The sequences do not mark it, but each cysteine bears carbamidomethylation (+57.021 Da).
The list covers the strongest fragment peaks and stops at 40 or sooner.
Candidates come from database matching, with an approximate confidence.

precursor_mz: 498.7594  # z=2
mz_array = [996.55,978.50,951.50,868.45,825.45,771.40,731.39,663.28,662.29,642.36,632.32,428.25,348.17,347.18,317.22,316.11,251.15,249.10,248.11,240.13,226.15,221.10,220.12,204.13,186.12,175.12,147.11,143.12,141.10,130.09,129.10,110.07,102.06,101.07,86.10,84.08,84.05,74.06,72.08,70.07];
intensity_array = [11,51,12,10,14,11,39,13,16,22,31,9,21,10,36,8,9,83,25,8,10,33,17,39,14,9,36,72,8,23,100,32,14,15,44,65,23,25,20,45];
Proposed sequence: QHVAEDLGK (99%)
Monoisotopic mass: 995.5036 Da
Explained intensity: 66%
Backbone bonds with an ion: 6 of 8
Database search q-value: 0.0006
Source protein: Trifunctional enzyme subunit alpha, mitochondrial (Hadha, Q8BMS1)
Protein positions: 597-605
Neutral mass: 995.504 Da
Residues whose order the peaks leave open: A4-D6
What each peak is: y1-18 = 129.10, b2-17 = 249.10, immonium K-17 = 84.08, immonium L/I = 86.10, y7 = 731.39, y2 = 204.13, y1 = 147.11, y3 = 317.22, immonium H = 110.07, y6 = 632.32, b2-18 = 248.11, immonium E-18 = 84.05, y1-17 = 130.09, b3-17 = 348.17, immonium V = 72.08, b6-18 = 662.29, a1 = 101.07, y2-18 = 186.12, immonium E = 102.06, b6-17 = 663.28, y8 = 868.45, b3-18 = 347.18, int AED = 316.11

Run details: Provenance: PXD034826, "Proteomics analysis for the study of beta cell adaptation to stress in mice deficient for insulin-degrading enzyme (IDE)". Organism(s): Mus musculus. Sample conditions: strain: NOD; material: pancreatic islets. Cleavage enzyme: trypsin. The measurements were made on timsTOF. Where isotope peaks gave a fragment's charge, it was converted to its singly charged m/z.